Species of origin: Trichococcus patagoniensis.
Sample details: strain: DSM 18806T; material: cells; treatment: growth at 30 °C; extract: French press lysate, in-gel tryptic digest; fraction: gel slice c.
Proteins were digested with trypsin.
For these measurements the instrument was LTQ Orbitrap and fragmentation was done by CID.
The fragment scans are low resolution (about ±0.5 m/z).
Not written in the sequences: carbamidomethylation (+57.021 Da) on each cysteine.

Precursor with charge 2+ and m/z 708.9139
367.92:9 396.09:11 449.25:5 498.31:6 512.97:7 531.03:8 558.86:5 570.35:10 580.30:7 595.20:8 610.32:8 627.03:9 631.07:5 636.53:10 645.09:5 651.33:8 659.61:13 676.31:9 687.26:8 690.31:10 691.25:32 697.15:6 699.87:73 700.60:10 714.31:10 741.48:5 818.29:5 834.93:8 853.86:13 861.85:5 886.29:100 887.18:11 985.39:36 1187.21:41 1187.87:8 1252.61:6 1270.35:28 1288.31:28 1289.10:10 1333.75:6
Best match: KTSDVPIIMLTAK (98%)
Mods: none
Matched intensity: 59%
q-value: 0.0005
Peak assignments: b5-H2O 512.97, b5 531.03, y6 676.31, precursor-H2O(2+) 699.87, precursor-NH3(2+) 700.60, y8 886.29, y8 M+1 887.18, y9 985.39, y11 1187.21, b12-H2O 1252.61, b12 1270.35, y12 1288.31